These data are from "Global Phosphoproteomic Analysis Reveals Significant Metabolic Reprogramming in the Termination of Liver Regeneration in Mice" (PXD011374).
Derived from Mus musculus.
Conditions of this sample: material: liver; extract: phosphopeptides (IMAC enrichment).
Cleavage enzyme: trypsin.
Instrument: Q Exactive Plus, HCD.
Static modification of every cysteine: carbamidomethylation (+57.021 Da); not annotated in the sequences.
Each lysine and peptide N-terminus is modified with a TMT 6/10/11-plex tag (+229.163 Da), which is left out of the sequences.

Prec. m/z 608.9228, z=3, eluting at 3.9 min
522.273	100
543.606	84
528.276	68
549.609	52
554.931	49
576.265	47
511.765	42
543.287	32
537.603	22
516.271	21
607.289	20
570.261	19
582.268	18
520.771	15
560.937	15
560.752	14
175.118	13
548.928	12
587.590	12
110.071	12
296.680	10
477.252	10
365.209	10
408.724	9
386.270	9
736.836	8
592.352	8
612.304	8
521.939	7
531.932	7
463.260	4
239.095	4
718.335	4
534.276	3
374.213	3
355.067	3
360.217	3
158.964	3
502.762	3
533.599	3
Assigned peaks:
175.118	y1 +R
607.289	y5
386.270	b1 +R
543.287	y5-CH4SO
592.352	b3-H3PO4
296.680	b3-H3PO4^2+
365.209	b4-H3PO4^2+
408.724	b5-H3PO4^2+
477.252	b6-H3PO4^2+
560.752	b7-H3PO4^2+
576.265	p-H3PO4^3+
587.590	p-CH4SO^3+
110.071	imm. H
First choice: RHS[+79.9663]HSHS[+79.9663]PM[+15.9949]STR (confidence 0.95)
Molecular formula: C64[13C]4H112N25[15N]O27P2S; Calculated mass: 1823.7491 Da; From protein: Transformer-2 protein homolog beta (Tra2b, P62996); Species: Mus musculus; Observed mass: 1823.747 Da